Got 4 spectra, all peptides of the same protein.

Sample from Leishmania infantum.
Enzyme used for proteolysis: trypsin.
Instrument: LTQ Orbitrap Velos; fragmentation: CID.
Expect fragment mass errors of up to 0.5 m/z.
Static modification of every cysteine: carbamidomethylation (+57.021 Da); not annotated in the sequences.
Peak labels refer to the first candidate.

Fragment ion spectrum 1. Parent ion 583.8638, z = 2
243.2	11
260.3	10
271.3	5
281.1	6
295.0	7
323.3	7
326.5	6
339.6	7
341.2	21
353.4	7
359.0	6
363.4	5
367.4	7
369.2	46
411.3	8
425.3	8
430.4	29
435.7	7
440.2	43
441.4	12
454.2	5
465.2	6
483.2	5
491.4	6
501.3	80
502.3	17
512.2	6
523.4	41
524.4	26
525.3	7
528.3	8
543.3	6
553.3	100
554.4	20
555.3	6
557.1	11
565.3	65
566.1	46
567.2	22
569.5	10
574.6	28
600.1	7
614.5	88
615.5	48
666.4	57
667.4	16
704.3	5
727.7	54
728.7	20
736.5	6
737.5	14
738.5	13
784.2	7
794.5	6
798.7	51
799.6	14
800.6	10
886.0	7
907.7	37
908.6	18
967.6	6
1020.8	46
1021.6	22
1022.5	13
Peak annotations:
y2: 260.3
y4: 430.4
y5: 501.3
y6: 614.5
y7: 727.7
y8: 798.7
b4: 369.2
b5: 440.2
b6: 553.3
b7: 666.4
b8: 737.5
b9: 794.5
b10: 907.7
b11: 1020.8
y2-NH3: 243.2
a4: 341.2
b5 iso1: 441.4
y5 iso1: 502.3
b6 iso1: 554.4
b7 iso1: 667.4
y7 iso1: 728.7
y8 iso1: 799.6
b10 iso1: 908.6
b11 iso1: 1021.6
Candidate peptides:
1. [Gln->pyro-Glu]-QSGIALLAGLIK | 99%

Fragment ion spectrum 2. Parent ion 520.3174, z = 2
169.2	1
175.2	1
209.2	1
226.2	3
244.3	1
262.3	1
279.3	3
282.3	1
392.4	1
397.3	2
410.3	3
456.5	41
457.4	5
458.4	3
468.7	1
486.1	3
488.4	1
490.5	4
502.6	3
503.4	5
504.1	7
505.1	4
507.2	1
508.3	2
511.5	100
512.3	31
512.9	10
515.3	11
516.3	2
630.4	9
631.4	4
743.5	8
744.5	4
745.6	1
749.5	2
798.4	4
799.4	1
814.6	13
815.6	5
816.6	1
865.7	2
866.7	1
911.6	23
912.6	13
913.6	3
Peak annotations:
y1: 175.2
y5: 515.3
y6: 630.4
y7: 743.5
y8: 814.6
y9: 911.6
y9++: 456.5
b2: 226.2
b4: 410.3
b2-NH3: 209.2
b3-H2O: 279.3
b5-NH3: 508.3
b8-NH3: 749.5
parent-H2O++: 511.5
parent-NH3++: 512.3
y5 iso1: 516.3
y6 iso1: 631.4
y7 iso1: 744.5
y8 iso1: 815.6
y9 iso1: 912.6
Candidate peptides:
1. KPAIDGALVR | 99%

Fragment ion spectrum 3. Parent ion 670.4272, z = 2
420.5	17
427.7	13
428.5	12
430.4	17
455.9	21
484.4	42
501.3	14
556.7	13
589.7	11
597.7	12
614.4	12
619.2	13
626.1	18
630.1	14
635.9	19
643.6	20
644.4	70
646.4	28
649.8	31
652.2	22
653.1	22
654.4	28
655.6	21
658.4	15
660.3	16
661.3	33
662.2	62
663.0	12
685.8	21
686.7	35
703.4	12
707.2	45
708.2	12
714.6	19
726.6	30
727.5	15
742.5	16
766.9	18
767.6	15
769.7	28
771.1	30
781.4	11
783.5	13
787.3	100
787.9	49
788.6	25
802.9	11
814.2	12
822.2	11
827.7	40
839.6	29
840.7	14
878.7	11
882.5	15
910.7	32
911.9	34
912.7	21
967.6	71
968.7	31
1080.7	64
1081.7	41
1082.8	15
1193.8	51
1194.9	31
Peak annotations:
y4: 430.4
y5: 501.3
y6: 614.4
y7: 727.5
y9: 911.9
y10: 968.7
b7: 726.6
b8: 839.6
b9: 910.7
b10: 967.6
b11: 1080.7
b12: 1193.8
b10++ or y5-NH3: 484.4
parent-H2O++: 661.3
b8 iso1: 840.7
y9 iso1: 912.7
b11 iso1: 1081.7
b12 iso1: 1194.9
Candidate peptides:
1. RQSGIALLAGLIK | 99%

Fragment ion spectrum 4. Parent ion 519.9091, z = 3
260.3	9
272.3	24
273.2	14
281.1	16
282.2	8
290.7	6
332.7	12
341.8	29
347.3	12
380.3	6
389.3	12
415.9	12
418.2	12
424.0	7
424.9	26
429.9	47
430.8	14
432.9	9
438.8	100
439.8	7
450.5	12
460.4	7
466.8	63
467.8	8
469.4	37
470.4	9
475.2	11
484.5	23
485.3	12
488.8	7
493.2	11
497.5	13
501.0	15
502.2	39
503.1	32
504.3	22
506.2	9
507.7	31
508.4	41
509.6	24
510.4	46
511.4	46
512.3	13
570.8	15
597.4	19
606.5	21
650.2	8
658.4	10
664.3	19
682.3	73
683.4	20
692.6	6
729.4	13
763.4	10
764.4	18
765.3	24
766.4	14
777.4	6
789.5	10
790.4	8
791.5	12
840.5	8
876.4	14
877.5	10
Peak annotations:
y3: 347.3
y4: 418.2
y6: 682.3
y6++: 341.8
b6: 777.4
b6++: 389.3
b7: 876.4
b7++: 438.8
b9++: 570.8
b10++: 606.5
b12++: 692.6
b6-H2O++: 380.3
b7-H2O++: 429.9
b8-H2O++: 511.4
y6 iso1: 683.4
b7 iso1: 877.5
Candidate peptides:
1. M[Oxidation]NHYNTVYTAATR | 95%

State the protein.
Cullin-like_protein-like_protein (LINF_240029100, A0A6L0XQK8).

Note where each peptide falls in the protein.
MNHYNTVYTAATR (37-49), RQSGIALLAGLIK (299-311), QSGIALLAGLIK (300-311), KPAIDGALVR (676-685).

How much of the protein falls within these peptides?
5% (36 of 744 residues).